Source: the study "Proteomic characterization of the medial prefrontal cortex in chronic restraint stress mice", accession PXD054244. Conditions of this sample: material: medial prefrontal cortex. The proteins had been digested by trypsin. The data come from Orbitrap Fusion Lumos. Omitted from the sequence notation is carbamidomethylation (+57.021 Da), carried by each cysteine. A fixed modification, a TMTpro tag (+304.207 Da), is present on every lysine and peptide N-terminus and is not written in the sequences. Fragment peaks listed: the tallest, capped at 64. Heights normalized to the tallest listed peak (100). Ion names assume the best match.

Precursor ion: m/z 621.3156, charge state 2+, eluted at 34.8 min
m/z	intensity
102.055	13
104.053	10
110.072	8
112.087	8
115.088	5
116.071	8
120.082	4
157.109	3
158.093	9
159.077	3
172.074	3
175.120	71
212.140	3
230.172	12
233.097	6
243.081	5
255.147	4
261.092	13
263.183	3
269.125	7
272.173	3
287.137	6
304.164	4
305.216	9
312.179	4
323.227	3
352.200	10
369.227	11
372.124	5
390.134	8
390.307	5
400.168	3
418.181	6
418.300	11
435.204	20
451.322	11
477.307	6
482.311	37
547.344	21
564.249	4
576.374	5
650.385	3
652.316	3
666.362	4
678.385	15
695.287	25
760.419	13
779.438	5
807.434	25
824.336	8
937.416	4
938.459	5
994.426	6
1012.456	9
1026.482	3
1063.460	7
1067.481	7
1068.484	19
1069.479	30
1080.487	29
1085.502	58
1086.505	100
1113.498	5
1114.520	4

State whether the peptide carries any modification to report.
Nope.

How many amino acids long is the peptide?
Residues: 7.

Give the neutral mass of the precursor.
Mass (neutral) 1240.617 Da, computed as (m/z − 1.00728) × 2.

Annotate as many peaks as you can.
- imm(E), 102.055
- imm(M), 104.053
- imm(R-NH3), 112.087
- y(1)-H2O, 157.109
- y(1)-NH3, 158.093
- y(1), 175.120
- y(2)-NH3, 287.137
- y(2), 304.164
- cleaved tag, 305.216
- int. EME-H2O, 372.124
- int. EME, 390.134
- a(1), 390.307
- y(3)-NH3, 418.181
- b(1), 418.300
- y(3), 435.204
- b(2), 547.344
- y(4), 564.249
- a(3), 650.385
- b(3), 678.385
- y(5), 695.287
- a(4), 779.438
- b(4), 807.434
- y(6), 824.336

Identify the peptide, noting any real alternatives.
LEMEMER
Confidence in the match: firm, 99%

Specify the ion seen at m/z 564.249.
It is y(4) at m/z 564.249: the last 4 residues (EMER), charge 1+.